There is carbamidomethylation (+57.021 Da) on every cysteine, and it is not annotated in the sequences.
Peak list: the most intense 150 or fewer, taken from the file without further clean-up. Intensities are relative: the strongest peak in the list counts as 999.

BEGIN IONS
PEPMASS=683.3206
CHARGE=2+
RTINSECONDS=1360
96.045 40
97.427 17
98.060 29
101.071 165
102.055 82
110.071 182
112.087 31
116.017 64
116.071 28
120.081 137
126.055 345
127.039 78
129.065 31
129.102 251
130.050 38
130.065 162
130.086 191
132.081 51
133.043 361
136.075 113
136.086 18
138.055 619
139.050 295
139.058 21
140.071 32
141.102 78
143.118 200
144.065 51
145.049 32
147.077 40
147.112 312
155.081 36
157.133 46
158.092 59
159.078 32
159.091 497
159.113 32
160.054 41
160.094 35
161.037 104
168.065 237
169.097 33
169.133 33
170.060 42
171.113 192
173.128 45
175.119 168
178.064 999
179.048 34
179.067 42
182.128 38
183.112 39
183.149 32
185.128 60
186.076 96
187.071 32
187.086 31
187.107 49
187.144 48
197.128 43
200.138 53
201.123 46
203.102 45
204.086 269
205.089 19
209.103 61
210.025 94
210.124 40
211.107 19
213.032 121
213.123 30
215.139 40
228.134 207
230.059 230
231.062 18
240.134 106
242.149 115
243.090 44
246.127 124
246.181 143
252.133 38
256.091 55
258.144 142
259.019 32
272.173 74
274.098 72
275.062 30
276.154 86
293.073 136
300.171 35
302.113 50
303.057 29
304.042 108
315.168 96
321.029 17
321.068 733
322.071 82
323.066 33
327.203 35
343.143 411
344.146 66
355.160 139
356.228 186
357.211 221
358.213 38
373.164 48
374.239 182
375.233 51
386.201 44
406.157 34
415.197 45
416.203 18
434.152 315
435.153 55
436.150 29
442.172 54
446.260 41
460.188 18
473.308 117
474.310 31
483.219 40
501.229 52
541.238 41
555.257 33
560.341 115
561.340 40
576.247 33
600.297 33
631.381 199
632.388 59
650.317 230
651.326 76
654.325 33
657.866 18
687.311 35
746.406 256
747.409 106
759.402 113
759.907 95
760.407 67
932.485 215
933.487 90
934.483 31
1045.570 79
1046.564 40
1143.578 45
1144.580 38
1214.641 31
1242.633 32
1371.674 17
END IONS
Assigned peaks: 101.071 -> immonium Q | 129.102 -> y1-H2O+ | 130.086 -> y1-NH3+ | 133.043 -> a1+ | 147.112 -> y1+ | 159.091 -> immonium W | 160.094 -> immonium W M+1 | 240.134 -> internal-ASV-H2O | 246.181 -> y2+ | 258.144 -> internal-ASV | 293.073 -> a2+ | 303.057 -> b2-H2O+ | 315.168 -> internal-SVQ | 321.068 -> b2+ | 322.071 -> b2+ M+1 | 327.203 -> internal-VQV | 356.228 -> y3-H2O+ | 357.211 -> y3-NH3+ | 358.213 -> y3-NH3+ M+1 | 374.239 -> y3+ | 386.201 -> internal-ASVQ | 406.157 -> a3+ | 415.197 -> internal-LWD | 416.203 -> internal-LWD M+1 | 434.152 -> b3+ | 435.153 -> b3+ M+1 | 473.308 -> y4+ | 474.310 -> y4+ M+1 | 560.341 -> y5+ | 561.340 -> y5+ M+1 | 631.381 -> y6+ | 632.388 -> y6+ M+1 | 746.406 -> y7+ | 747.409 -> y7+ M+1 | 932.485 -> y8+ | 933.487 -> y8+ M+1 | 934.483 -> y8+ M+2 | 1045.570 -> y9+
Call: CCLWDASVQVK (high, 99%)
Molecular formula: C58H92N16O18S2
Theoretical neutral mass: 1364.6217 Da
Precursor error: +3.6 ppm
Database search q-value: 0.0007
Protein: Uromodulin (UMOD, P07911)
Position in protein: 255-265
Measured neutral mass: 1364.627 Da
Residues whose order the peaks leave open: none

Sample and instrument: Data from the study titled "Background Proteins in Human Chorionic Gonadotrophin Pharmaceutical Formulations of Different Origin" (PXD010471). Origin (species): Homo sapiens. Peptides were generated by digestion with trypsin. Fragmentation was carried out by HCD, with Q Exactive as the instrument.